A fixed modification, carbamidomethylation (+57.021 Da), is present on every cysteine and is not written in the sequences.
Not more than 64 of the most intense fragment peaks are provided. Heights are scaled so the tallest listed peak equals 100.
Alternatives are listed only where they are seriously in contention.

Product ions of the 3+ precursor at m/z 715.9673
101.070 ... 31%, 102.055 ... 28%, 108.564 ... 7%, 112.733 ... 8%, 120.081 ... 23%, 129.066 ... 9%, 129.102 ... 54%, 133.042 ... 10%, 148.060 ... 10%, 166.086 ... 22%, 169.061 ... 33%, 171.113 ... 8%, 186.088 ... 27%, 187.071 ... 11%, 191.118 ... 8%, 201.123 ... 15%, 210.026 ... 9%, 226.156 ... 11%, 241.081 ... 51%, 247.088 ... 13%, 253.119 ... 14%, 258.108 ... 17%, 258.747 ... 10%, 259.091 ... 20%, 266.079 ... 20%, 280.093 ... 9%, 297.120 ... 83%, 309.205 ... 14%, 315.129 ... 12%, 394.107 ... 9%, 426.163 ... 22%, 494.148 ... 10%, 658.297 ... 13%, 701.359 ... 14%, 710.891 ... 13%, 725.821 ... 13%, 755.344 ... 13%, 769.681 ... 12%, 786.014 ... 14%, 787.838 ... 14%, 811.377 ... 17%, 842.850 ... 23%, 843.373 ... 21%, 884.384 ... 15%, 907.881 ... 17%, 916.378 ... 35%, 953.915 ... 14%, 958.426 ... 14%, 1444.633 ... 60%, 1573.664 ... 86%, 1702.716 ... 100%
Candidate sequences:
1) EGQEEEEDNRDSSM[+15.9949]KLSF (0.90)
PTMs: oxidation on M14
Cleavages seen: 8 of 17
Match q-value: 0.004
Source protein: Chromogranin-A (CHGA, P10645)
Protein positions: 359-376
Species: Homo sapiens
Interpreted peaks: 1702.716 y14 | 1573.664 y13 | 297.120 b3-H2O | 1444.633 y12 | 241.081 int EE-H2O | 916.378 y15(2+) | 169.061 b2-H2O | 101.070 Q immonium | 102.055 a1 | 186.088 int GQ | 842.850 y14-H2O(2+) | 120.081 F immonium | 426.163 b4-H2O | 166.086 y1 | 259.091 int EE | 258.108 int QE | 907.881 y15-NH3(2+) | 884.384 y15-CH4SO(2+) | 201.123 int LS | 253.119 y2 | 658.297 y11(2+) | 315.129 b3 | 187.071 b2

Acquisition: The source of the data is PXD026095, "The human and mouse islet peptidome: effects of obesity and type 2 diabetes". Species in the dataset: Homo sapiens and Mus musculus. Protease digestion: not performed. Acquisition was done on Q Exactive.